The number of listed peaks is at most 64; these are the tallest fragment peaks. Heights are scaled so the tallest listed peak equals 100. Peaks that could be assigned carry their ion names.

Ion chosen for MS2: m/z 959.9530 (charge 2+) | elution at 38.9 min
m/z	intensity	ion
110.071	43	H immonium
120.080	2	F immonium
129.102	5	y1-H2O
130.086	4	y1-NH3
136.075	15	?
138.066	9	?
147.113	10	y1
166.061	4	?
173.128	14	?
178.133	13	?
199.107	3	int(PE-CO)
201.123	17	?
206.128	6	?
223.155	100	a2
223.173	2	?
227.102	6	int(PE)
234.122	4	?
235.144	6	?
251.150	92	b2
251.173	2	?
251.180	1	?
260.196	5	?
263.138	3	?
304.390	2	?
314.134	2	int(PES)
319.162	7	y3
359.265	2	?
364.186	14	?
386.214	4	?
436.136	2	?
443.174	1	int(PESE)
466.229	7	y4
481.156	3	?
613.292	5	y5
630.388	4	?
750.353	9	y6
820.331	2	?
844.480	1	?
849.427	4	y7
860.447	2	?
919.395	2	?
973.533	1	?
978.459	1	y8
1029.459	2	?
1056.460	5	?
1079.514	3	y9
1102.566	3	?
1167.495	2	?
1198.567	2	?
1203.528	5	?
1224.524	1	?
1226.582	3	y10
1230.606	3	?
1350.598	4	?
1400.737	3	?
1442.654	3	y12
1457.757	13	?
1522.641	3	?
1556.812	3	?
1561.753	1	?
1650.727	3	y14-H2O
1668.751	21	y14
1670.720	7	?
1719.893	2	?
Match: HLPESEFTEVHFFGDK, confident
Modified residues: none; Formula: C89H123N21O27; Monoisotopic mass: 1917.8897 Da; Precursor mass error: +0.9 ppm; Explained intensity: 63%; Cleavages seen: 11 of 15; Residues the ladder does not order: H1-L2, P3-E4, S5-E6, G14-D15

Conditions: Species sampled: Prorocentrum donghaiense. Sample conditions: material: cells (field phytoplankton); setting: coastal sea, dinoflagellate bloom area; extract: tryptic peptides, high-pH reversed-phase fraction. The proteins were cleaved with trypsin. The spectra come from Q Exactive HF, and fragmentation was by HCD.